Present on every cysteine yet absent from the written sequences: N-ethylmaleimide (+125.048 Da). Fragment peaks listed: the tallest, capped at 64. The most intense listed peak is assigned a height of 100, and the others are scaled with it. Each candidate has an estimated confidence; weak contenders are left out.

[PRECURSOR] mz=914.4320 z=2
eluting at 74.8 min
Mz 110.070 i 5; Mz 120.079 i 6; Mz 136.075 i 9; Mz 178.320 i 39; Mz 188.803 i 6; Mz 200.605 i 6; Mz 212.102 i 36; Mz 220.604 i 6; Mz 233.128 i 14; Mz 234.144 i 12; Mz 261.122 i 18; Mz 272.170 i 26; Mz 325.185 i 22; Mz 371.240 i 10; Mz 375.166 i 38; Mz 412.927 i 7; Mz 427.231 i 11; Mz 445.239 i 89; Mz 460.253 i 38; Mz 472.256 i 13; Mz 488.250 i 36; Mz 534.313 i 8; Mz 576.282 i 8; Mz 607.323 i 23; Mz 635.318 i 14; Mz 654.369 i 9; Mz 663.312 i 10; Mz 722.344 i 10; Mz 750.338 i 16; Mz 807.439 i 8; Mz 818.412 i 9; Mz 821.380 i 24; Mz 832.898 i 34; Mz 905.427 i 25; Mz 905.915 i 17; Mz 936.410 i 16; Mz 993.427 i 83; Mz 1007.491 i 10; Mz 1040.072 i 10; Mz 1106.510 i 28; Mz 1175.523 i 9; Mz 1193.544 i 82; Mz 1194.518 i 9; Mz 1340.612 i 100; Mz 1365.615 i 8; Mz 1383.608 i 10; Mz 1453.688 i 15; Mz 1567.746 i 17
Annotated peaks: 120.079 immonium F, 136.075 immonium Y, 212.102 PN internal, 233.128 a2, 234.144 y2, 261.122 b2, 325.185 PNI internal, 375.166 b3, 427.231 y4-H2O, 445.239 y4, 460.253 a4, 472.256 PNIF internal, 488.250 b4, 576.282 y5, 607.323 a5, 635.318 b5, 663.312 y6, 722.344 b6, 750.338 y7, 818.412 b7-NH3, 821.380 y8, 832.898 y16++, 905.427 precursor-H2O++, 905.915 precursor-NH3++, 936.410 y9, 993.427 y10, 1007.491 b9, 1106.510 y11, 1175.523 y12-H2O, 1193.544 y12, 1340.612 y13, 1365.615 b13-H2O, 1383.608 b13, 1453.688 y14, 1567.746 y15
Rank 1: YPNIFSLGDASSMPNSK
Confidence: 99%
Modified residues: none; Elemental formula: C80H122N20O27S; Theoretical neutral mass: 1826.8509 Da; Order not fixed by the main ion series: P14-N15, S16-K17

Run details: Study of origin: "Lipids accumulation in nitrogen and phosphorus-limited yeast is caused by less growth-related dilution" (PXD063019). Species listed for the study: Yarrowia lipolytica and Rhodotorula toruloides. Enzyme used for proteolysis: trypsin. Fragment ions were generated by HCD.